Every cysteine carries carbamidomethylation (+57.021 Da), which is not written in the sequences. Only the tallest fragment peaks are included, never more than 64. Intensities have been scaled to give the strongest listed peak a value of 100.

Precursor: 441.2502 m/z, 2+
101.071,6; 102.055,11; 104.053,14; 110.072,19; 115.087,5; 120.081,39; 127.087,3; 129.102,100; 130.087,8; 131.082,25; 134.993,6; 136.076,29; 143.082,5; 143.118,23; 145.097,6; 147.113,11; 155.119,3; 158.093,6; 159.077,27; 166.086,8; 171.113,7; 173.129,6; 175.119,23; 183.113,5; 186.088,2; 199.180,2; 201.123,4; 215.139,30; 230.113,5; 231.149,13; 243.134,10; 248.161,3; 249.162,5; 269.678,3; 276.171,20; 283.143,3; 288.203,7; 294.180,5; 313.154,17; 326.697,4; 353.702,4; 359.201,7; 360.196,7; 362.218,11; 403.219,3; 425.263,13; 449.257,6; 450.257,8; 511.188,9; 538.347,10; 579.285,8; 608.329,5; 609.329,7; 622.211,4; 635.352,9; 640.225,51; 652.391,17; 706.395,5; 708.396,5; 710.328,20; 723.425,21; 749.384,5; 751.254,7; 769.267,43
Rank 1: SAANLHLR
Est. probability: 99%
Molecular formula: C37H64N14O11
Intensity explained: 25%
Bonds covered: 6 of 7
Protein match: Pre-mRNA-processing-splicing factor 8 (PRPF8, Q6P2Q9)
Residues: 2079-2086
Cleavage: one end was not made by the enzyme
Stretches of unproven order: S1-A2
Assigned peaks: 110.072 is imm H, 131.082 is a2, 158.093 is y1-NH3, 159.077 is b2, 175.119 is y1, 230.113 is b3, 269.678 is y4^2+, 288.203 is y2, 326.697 is y5^2+, 353.702 is y6-NH3^2+, 362.218 is y6^2+, 425.263 is y3, 538.347 is y4, 652.391 is y5, 706.395 is y6-NH3, 723.425 is y6

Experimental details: The sample analysed here came from Homo sapiens. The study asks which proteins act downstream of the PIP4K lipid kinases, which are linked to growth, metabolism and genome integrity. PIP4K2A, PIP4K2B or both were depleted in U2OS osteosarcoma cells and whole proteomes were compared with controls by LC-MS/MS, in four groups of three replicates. The sample: strain: U2OS; material: cells. Proteins were proteolysed with trypsin. Data acquired on Q Exactive.